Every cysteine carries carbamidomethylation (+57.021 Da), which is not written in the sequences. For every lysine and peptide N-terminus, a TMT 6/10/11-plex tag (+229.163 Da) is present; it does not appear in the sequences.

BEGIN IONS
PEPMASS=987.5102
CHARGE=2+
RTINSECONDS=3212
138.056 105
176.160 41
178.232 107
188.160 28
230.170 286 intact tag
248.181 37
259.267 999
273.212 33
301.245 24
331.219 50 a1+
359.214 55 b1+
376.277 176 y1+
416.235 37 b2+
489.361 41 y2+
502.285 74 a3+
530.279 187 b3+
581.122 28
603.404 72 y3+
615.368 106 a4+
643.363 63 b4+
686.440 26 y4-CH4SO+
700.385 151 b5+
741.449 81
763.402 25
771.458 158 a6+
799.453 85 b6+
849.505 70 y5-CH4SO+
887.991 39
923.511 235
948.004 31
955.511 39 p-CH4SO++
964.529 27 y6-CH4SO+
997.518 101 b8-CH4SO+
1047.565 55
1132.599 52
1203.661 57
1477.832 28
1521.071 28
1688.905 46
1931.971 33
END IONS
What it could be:
* EGNIGVM[Oxidation]DYM[Oxidation]NIK: 0.99
Mods: oxidation on M7 and oxidation on M10
Elemental formula: C79[13C]8H142N18[15N]2O27S2
Matched intensity: 46%
Cleavages seen: 9 of 12
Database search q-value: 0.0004
Protein: Flotillin-like protein FloA (floA, P54466)
Order not shown by the fragments: M7-M10

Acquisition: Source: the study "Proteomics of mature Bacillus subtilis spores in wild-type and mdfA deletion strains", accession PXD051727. Sample origin: Bacillus subtilis PY79. Experimental condition: strain: PY79; material: mature spores; extract: high pH reversed-phase peptide fraction; fraction: 3. The enzyme used for digestion was trypsin. The instrument in this experiment was Orbitrap Fusion.